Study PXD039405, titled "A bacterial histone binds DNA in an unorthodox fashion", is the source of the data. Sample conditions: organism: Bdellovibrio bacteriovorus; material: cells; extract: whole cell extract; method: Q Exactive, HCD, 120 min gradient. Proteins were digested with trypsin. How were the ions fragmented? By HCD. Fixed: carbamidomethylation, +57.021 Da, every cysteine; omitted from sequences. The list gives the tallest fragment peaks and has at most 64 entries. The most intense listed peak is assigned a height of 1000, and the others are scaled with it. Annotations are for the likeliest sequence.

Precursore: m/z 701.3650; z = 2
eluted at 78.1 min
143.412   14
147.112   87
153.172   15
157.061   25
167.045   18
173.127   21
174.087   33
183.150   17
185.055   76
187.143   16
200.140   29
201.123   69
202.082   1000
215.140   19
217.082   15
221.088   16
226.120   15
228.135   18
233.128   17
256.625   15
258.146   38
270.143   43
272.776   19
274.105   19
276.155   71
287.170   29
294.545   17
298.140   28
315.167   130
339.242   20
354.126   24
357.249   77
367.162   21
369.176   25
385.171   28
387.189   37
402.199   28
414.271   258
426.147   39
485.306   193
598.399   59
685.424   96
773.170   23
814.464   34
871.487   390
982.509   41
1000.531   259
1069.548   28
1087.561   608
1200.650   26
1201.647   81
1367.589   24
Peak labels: 147.112 y(1) +K | 357.249 y(3) +PL | 414.271 y(4) +G | 485.306 y(5) +A | 598.399 y(6) +I | 685.424 y(7) +S | 814.464 y(8) +E | 871.487 y(9) +G | 1000.531 y(10) +E | 1087.561 y(11) +S | 1200.650 y(12) +I | 202.082 b(2) +SN | 315.167 b(3) +I | 402.199 b(4) +S | 982.509 y(10)-H2O | 1069.548 y(11)-H2O | 185.055 b(2)-NH3 | 298.140 b(3)-NH3 | 385.171 b(4)-NH3 | 174.087 a(2) | 287.170 a(3) | 173.127 internal IS-CO | 200.140 internal NI-CO | 201.123 internal IS | 217.082 internal SE | 226.120 internal AGP | 228.135 internal NI | 274.105 internal SEG | 387.189 internal ISEG
Top hit: SNISEGESIAGPLK - almost certain, 99%
Modifications: none; Chemical formula: C59H100N16O23; Mass error: +0.5 ppm; Bonds covered: 11 of 13; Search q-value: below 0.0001